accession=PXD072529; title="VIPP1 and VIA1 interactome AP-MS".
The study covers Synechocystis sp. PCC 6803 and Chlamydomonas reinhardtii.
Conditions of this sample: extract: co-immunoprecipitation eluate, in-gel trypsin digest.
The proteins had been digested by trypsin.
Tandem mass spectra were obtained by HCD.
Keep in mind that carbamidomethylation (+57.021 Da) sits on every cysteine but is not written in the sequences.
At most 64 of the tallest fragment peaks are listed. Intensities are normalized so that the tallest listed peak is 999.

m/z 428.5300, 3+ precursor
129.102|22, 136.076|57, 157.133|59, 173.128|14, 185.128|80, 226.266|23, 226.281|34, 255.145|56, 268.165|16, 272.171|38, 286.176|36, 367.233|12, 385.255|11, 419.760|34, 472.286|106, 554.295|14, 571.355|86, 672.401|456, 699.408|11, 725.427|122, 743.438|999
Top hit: YDKYCPFYK
Confidence: about even
Could also be: n/a
Precursor neutral mass: 1282.568 Da
Assigned peaks: {"136.076": "immonium Y", "129.102": "y1-H2O", "554.295": "y4"}